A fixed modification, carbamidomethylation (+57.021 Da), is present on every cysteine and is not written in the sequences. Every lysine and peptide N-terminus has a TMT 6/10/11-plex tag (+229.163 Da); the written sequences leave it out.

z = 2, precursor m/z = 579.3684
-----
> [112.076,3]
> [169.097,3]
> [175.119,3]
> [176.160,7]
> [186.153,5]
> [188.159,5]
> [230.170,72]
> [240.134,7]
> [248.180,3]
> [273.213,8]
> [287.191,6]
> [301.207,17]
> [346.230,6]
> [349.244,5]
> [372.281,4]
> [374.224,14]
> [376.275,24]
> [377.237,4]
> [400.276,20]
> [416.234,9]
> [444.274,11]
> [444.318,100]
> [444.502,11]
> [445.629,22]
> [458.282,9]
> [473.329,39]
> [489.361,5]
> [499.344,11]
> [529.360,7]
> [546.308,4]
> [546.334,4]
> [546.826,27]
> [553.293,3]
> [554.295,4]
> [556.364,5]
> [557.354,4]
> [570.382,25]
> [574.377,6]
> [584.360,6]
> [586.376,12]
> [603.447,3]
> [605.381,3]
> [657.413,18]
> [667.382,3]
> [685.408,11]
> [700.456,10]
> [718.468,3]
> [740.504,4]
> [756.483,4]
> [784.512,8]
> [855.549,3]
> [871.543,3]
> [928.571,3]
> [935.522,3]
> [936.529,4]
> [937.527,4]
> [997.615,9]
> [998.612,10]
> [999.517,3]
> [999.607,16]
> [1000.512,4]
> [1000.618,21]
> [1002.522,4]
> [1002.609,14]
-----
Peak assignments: 376.275 (y1 +K); 473.329 (y2 +P); 574.377 (y3 +T); 784.512 (y5 +PL); 871.543 (y6 +S); 287.191 (b1 +G); 374.224 (b2 +S); 584.360 (b4 +PL); 685.408 (b5 +T); 556.364 (y3-H2O); 557.354 (y3-NH3); 346.230 (a2); 657.413 (a5); 230.170 (intact tag)
Sequences that fit:
* GSPLTPK	95%
PTMs: only the fixed ones
Molecular formula: C47[13C]8H94N10[15N]2O14
Monoisotopic mass: 1156.7222 Da
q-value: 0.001
Organism: Rattus norvegicus

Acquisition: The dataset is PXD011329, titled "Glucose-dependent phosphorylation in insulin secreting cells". The material is from Rattus norvegicus. The study asks how glucose stimulation changes protein phosphorylation and kinase activity over time in insulin-secreting rat beta-cells. INS-1E cells were exposed to high glucose (16.7 mM) or kept at low glucose (2.5 mM) for 5, 30 and 60 min. Samples were TMT10plex-multiplexed, so each run holds several conditions, and both phospho-enriched and non-enriched fractions were analysed. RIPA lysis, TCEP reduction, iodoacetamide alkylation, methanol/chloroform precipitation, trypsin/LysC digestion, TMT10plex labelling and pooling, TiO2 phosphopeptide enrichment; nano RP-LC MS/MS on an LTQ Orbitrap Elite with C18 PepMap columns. Recorded for this sample: strain: INS-1E; material: cell lysate; medium: Krebs-Ringer bicarbonate HEPES buffer; multiplexed conditions: high glucose 16.7 mM and low glucose 2.5 mM at 5, 30 and 60 min. Cleavage enzyme: trypsin. Instrument | LTQ Orbitrap Elite.